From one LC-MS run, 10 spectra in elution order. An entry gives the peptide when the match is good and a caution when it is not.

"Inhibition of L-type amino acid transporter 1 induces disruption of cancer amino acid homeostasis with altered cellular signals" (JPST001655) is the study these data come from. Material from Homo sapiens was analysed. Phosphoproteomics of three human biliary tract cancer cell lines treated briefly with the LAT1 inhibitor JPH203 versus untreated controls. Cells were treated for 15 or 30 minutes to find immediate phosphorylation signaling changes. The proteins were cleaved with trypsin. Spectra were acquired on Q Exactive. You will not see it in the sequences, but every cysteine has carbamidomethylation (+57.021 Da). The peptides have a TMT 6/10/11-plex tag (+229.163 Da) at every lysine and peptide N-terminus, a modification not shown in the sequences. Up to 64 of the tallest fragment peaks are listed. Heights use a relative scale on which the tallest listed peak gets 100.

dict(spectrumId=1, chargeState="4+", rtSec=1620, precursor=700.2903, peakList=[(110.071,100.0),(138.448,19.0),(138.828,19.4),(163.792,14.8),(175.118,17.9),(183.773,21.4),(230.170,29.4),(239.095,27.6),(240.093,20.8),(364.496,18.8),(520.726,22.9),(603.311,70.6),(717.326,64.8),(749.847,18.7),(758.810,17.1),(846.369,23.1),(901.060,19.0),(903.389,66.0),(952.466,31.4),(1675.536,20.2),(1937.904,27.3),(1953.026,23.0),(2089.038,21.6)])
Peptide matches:
1) NEEDEGHSNSS(+79.97)PRHSEAAT(+79.97)AQR (low, 40%)
2) NEEDEGHSNSS(+79.97)PRHS(+79.97)EAATAQR (very low, 35%)
These differ only in where the modification sits.
Matched peaks (top candidate): 110.071 -> immonium H | 175.118 -> y1 | 230.170 -> whole tag | 520.726 -> b7++ | 603.311 -> y11-H3PO4++ | 717.326 -> b4 | 846.369 -> b5 | 903.389 -> b6 | 952.466 -> y9-H3PO4

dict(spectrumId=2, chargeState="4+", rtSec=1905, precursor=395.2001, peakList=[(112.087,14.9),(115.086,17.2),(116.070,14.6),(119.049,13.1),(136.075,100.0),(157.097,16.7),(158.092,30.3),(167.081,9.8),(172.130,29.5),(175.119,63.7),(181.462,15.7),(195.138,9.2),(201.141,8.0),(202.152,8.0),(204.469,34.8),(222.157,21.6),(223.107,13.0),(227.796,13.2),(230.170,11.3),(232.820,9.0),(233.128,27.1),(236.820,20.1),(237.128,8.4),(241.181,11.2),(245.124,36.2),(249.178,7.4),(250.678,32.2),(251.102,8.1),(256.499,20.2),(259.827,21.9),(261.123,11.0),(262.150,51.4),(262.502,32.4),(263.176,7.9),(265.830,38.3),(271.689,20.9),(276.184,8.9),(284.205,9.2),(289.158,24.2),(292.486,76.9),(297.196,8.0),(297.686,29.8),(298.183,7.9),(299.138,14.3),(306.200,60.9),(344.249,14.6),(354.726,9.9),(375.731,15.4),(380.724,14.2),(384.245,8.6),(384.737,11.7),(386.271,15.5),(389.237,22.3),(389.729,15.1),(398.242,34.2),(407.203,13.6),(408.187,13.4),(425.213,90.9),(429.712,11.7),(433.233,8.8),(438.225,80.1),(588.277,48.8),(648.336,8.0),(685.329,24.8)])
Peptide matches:
1) RRS(+79.97)PSPYYSR (very high, 98%)
Molecular formula: C63[13C]4H106N20[15N]O21P | Monoisotopic mass: 1576.7714 Da
Matched peaks: 112.087 -> immonium R-NH3 | 136.075 -> immonium Y | 158.092 -> y1-NH3 | 175.119 -> y1 | 181.462 -> b2+++ | 223.107 -> int YS-CO | 230.170 -> whole tag | 233.128 -> int PY-CO | 237.128 -> b3+++ | 245.124 -> y2-NH3 | 251.102 -> int YS | 261.123 -> int PY | 262.150 -> y2 | 263.176 -> b2-NH3++ | 271.689 -> b2++ | 306.200 -> b3-H3PO4++ | 354.726 -> b4-H3PO4++ | 386.271 -> b1 | 398.242 -> b5-H3PO4++ | 407.203 -> y3-H2O | 408.187 -> y3-NH3 | 425.213 -> y3 | 438.225 -> b5-H2O++ | 588.277 -> y4 | 685.329 -> y5

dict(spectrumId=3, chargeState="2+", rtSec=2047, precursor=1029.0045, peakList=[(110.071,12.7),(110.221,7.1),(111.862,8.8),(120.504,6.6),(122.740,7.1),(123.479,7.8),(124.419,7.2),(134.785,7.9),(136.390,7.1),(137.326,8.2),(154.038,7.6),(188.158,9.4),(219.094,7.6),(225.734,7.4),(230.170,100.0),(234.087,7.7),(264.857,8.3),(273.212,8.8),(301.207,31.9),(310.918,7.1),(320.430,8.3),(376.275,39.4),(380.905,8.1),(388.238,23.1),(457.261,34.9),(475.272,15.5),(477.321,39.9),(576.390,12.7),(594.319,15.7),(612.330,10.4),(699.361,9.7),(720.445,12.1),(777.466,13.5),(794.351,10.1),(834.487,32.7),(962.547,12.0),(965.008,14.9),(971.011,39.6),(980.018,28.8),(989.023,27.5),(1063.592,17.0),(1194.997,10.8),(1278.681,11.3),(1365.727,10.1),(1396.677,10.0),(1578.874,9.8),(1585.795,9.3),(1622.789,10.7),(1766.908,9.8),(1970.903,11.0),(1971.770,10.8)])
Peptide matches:
1) ASSHSS(+79.97)QTQGGGSVTK (moderate, 65%)
2) ASSHS(+79.97)SQTQGGGSVTK (very low, 30%)
These differ only in where the modification sits.
Protein's organism: Homo sapiens
Matched peaks (top candidate): 110.071 -> immonium H | 230.170 -> whole tag | 273.212 -> a1 | 301.207 -> b1 | 376.275 -> y1 | 388.238 -> b2 | 457.261 -> b3-H2O | 475.272 -> b3 | 477.321 -> y2 | 576.390 -> y3 | 594.319 -> b4-H2O | 612.330 -> b4 | 699.361 -> b5 | 720.445 -> y5 | 777.466 -> y6 | 834.487 -> y7 | 962.547 -> y8 | 980.018 -> prec-H3PO4++ | 1063.592 -> y9

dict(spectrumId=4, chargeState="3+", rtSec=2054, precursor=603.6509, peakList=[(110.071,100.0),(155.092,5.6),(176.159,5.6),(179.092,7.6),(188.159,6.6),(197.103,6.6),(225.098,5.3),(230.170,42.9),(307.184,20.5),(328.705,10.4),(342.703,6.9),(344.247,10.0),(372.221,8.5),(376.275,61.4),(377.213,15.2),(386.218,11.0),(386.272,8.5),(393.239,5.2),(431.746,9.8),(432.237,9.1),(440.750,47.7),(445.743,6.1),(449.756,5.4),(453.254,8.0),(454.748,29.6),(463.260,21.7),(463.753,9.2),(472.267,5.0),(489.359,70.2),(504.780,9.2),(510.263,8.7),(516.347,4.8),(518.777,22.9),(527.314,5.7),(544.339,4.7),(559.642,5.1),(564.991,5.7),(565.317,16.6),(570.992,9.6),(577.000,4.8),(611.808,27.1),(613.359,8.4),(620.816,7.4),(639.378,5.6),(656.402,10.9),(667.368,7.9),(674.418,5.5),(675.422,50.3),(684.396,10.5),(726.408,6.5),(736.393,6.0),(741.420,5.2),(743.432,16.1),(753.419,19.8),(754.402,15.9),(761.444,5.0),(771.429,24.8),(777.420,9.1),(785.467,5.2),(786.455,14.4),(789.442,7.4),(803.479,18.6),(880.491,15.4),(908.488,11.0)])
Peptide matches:
1) RSAS(+79.97)ASHQADIK (high, 95%)
Molecular formula: C67[13C]8H128N21[15N]2O26P | Monoisotopic mass: 1807.9348 Da | Protein's organism: Homo sapiens
Matched peaks: 110.071 -> immonium H | 197.103 -> int SH-CO | 225.098 -> int SH | 230.170 -> whole tag | 307.184 -> b4-H3PO4++ | 342.703 -> b5-H3PO4++ | 376.275 -> y1 | 386.218 -> b6-H3PO4++ | 386.272 -> b1 | 393.239 -> y5-H2O++ | 454.748 -> b7-H3PO4++ | 489.359 -> y2 | 516.347 -> a3 | 518.777 -> b8-H3PO4++ | 527.314 -> b3-NH3 | 544.339 -> b3 | 570.992 -> prec-H3PO4+++ | 611.808 -> b10-H3PO4++ | 613.359 -> b4-H3PO4 | 675.422 -> y4 | 684.396 -> b5-H3PO4 | 771.429 -> b6-H3PO4 | 785.467 -> y5-H2O | 786.455 -> y5-NH3 | 803.479 -> y5 | 908.488 -> b7-H3PO4

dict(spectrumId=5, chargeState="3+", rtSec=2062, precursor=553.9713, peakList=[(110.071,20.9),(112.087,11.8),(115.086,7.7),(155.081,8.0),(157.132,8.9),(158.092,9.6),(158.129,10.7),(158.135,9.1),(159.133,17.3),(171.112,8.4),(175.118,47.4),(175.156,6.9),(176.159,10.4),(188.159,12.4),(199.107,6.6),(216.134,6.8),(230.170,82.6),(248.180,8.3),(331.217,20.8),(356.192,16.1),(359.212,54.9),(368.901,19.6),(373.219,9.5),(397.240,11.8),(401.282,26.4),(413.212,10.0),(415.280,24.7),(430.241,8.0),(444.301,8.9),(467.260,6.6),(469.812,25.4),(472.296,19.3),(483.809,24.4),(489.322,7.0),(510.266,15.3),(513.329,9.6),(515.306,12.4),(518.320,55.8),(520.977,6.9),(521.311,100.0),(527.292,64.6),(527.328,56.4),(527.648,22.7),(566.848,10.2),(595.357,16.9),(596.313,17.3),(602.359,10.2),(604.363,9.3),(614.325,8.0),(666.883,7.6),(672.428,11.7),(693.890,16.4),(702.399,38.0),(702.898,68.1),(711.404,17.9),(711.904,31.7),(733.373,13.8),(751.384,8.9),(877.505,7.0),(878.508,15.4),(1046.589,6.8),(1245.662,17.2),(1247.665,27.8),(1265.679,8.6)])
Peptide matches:
1) EIKHS(+79.97)PGPTR (very high, 99%)
Molecular formula: C64[13C]8H121N18[15N]2O22P | Monoisotopic mass: 1658.8911 Da | Protein's organism: Homo sapiens
Matched peaks: 110.071 -> immonium H | 112.087 -> immonium R-NH3 | 155.081 -> int PG | 158.092 -> y1-NH3 | 171.112 -> int PT-CO | 175.118 -> y1 | 199.107 -> int PT | 230.170 -> whole tag | 331.217 -> a1 | 356.192 -> y3-NH3 | 359.212 -> b1 | 373.219 -> y3 | 413.212 -> y4-NH3 | 415.280 -> b3++ | 430.241 -> y4 | 444.301 -> a2 | 472.296 -> b2 | 483.809 -> b4++ | 510.266 -> y5-NH3 | 518.320 -> b5-H3PO4++ | 521.311 -> prec-H3PO4+++ | 527.292 -> y5 | 566.848 -> b6-H3PO4++ | 595.357 -> b7-H3PO4++ | 596.313 -> y6-H3PO4 | 602.359 -> y9-H3PO4++ | 733.373 -> y7-H3PO4

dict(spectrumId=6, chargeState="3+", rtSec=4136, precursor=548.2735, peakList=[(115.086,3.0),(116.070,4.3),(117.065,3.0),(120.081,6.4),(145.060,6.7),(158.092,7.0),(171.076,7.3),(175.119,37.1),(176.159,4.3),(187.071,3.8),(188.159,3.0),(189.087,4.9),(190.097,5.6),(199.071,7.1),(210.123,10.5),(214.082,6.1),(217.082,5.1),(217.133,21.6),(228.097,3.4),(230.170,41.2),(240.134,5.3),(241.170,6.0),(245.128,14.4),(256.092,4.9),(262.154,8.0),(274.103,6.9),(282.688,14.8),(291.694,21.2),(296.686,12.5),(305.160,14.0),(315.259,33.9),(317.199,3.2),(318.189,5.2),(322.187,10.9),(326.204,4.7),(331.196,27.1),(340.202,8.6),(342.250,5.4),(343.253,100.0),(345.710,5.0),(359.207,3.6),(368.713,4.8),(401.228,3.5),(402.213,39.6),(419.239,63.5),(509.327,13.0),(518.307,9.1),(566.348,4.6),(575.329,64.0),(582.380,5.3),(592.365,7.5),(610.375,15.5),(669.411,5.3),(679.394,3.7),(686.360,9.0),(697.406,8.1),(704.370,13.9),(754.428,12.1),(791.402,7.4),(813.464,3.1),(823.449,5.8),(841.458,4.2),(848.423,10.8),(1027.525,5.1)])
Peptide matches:
1) LPS(+79.97)TSGSEGVPFR (moderate, 65%)
2) LPSTS(+79.97)GSEGVPFR (very low, 20%)
3) LPST(+79.97)SGSEGVPFR (very low, 15%)
These differ only in where the modification sits.
Protein's organism: Homo sapiens
Matched peaks (top candidate): 117.065 -> int SG-CO | 120.081 -> immonium F | 145.060 -> int SG | 158.092 -> y1-NH3 | 171.076 -> int TS-H2O | 175.119 -> y1 | 187.071 -> int EG | 189.087 -> int TS | 199.071 -> int SE-H2O | 210.123 -> y3++ | 217.082 -> int SE | 217.133 -> int PF-CO | 230.170 -> whole tag | 245.128 -> int PF | 256.092 -> int GSE-H2O | 274.103 -> int GSE | 305.160 -> y2-NH3 | 315.259 -> a1 | 322.187 -> y2 | 343.253 -> b1 | 401.228 -> y3-H2O | 402.213 -> y3-NH3 | 419.239 -> y3 | 509.327 -> b3-H3PO4 | 518.307 -> y4 | 575.329 -> y5 | 610.375 -> b4-H3PO4 | 686.360 -> y6-H2O | 697.406 -> b5-H3PO4 | 704.370 -> y6 | 754.428 -> b6-H3PO4 | 791.402 -> y7 | 841.458 -> b7-H3PO4 | 848.423 -> y8 | 1027.525 -> b9-H3PO4

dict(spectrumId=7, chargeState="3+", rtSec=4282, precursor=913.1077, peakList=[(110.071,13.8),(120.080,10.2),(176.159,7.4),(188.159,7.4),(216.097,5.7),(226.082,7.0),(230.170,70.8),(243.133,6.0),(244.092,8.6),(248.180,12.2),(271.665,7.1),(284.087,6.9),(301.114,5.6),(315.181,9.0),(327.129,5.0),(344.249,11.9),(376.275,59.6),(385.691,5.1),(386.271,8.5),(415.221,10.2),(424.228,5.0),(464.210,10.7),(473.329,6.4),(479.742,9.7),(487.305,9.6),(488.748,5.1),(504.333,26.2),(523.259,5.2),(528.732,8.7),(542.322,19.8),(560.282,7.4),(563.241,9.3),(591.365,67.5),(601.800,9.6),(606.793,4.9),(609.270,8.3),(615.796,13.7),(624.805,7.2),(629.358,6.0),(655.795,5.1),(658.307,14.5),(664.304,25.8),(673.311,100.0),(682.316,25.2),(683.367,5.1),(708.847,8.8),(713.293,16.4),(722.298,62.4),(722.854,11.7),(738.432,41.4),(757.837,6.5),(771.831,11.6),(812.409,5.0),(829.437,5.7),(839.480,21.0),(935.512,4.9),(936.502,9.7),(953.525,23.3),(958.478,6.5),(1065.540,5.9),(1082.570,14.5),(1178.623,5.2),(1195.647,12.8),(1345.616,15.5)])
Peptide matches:
1) RSS(+79.97)SAEESGQDVLENTFSQK (low, 55%)
2) RS(+79.97)SSAEESGQDVLENTFSQK (low, 40%)
3) RSSS(+79.97)AEESGQDVLENTFSQK (very low, 5%)
These differ only in where the modification sits.
Protein's organism: Homo sapiens
Matched peaks (top candidate): 120.080 -> immonium F | 216.097 -> int NT | 230.170 -> whole tag | 243.133 -> int LE | 244.092 -> int QD | 271.665 -> b3-H3PO4++ | 301.114 -> int GQD | 315.181 -> b4-H3PO4++ | 376.275 -> y1 | 386.271 -> b1 | 415.221 -> b6-H3PO4++ | 464.210 -> b6++ | 479.742 -> b7-H3PO4++ | 487.305 -> y2-NH3 | 504.333 -> y2 | 523.259 -> b8-H3PO4++ | 528.732 -> b7++ | 542.322 -> b3-H3PO4 | 563.241 -> b8-H2O++ | 591.365 -> y3 | 615.796 -> b10-H3PO4++ | 629.358 -> b4-H3PO4 | 673.311 -> b11-H3PO4++ | 713.293 -> b11-H2O++ | 722.298 -> b11++ | 738.432 -> y4 | 771.831 -> b12++ | 829.437 -> b6-H3PO4 | 839.480 -> y5 | 935.512 -> y6-H2O | 936.502 -> y6-NH3 | 953.525 -> y6 | 958.478 -> b7-H3PO4 | 1065.540 -> y7-NH3 | 1082.570 -> y7 | 1178.623 -> y8-NH3 | 1195.647 -> y8 | 1345.616 -> b11-H3PO4

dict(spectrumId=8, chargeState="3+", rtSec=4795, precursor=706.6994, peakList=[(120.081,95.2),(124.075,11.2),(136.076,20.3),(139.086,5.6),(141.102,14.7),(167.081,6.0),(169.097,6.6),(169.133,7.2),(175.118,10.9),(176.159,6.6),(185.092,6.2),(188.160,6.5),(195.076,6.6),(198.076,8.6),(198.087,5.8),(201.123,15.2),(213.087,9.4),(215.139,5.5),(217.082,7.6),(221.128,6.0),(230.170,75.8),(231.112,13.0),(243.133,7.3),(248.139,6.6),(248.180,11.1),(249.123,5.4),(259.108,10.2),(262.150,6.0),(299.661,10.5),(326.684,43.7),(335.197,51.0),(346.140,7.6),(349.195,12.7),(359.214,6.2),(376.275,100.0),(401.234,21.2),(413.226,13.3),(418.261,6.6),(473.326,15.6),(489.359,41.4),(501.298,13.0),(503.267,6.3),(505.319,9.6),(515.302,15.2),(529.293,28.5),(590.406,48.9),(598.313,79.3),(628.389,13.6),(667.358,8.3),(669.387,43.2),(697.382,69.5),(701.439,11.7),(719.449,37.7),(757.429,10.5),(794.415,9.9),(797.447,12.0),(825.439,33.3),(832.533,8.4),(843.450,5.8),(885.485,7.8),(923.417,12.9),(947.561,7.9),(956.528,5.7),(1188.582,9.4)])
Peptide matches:
1) GGGQS(+79.97)VQFTDIETLK (very high, 99%)
Molecular formula: C84[13C]8H151N20[15N]2O32P | Monoisotopic mass: 2117.0811 Da | Protein's organism: Homo sapiens
Matched peaks: 120.081 -> immonium F | 215.139 -> int TL | 217.082 -> int TD | 221.128 -> int FT-CO | 230.170 -> whole tag | 231.112 -> int FT-H2O | 243.133 -> int IE | 249.123 -> int FT | 376.275 -> y1 | 401.234 -> b3 | 489.359 -> y2 | 501.298 -> a4 | 529.293 -> b4 | 590.406 -> y3 | 598.313 -> b5-H3PO4 | 697.382 -> b6-H3PO4 | 701.439 -> y4-H2O | 719.449 -> y4 | 825.439 -> b7-H3PO4 | 832.533 -> y5 | 923.417 -> b7 | 947.561 -> y6 | 1188.582 -> b10-H3PO4

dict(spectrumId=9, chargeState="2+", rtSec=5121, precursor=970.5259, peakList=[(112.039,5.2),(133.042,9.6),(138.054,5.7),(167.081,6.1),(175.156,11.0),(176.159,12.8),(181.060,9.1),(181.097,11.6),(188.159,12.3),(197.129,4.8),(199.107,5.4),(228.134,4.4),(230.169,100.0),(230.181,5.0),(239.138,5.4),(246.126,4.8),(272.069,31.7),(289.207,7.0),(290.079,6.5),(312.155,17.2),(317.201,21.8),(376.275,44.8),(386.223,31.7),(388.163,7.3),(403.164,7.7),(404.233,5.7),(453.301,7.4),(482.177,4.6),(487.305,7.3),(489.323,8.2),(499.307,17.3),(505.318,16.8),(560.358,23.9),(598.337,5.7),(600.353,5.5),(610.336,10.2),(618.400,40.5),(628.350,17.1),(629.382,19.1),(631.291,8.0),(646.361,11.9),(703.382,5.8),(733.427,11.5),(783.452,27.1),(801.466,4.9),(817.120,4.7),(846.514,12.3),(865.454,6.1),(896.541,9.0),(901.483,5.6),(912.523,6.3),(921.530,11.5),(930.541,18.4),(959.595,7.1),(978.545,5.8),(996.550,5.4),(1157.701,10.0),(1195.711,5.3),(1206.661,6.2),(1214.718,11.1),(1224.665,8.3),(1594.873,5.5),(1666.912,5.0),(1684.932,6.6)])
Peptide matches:
1) SS(+79.97)LEGPTILDIEK (moderate, 70%)
2) SSLEGPT(+79.97)ILDIEK (very low, 25%)
These differ only in where the modification sits.
Protein's organism: Homo sapiens
Matched peaks (top candidate): 230.169 -> whole tag | 289.207 -> a1 | 317.201 -> b1 | 376.275 -> y1 | 386.223 -> b2-H3PO4 | 487.305 -> y2-H2O | 499.307 -> b3-H3PO4 | 505.318 -> y2 | 618.400 -> y3 | 628.350 -> b4-H3PO4 | 733.427 -> y4 | 846.514 -> y5 | 921.530 -> prec-H3PO4++ | 959.595 -> y6 | 996.550 -> b8-H3PO4 | 1157.701 -> y8 | 1214.718 -> y9 | 1224.665 -> b10-H3PO4

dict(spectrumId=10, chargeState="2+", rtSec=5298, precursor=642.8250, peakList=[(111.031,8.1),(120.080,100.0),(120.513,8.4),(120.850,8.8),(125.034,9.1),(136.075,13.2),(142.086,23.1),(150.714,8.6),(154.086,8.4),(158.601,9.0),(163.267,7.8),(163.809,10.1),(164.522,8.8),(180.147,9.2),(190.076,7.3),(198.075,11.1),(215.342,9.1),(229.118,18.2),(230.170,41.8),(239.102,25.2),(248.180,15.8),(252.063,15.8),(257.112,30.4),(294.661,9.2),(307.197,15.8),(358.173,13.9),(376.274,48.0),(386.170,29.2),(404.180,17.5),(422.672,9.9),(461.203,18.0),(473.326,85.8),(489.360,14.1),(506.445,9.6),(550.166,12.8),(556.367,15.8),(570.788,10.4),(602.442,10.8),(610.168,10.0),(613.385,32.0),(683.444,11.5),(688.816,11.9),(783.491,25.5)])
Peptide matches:
1) CSPAS(+79.97)PK (moderate, 80%)
2) CS(+79.97)PASPK (very low, 10%)
These differ only in where the modification sits.
Matched peaks (top candidate): 230.170 -> whole tag | 307.197 -> y4-H3PO4++ | 376.274 -> y1 | 473.326 -> y2 | 613.385 -> y4-H3PO4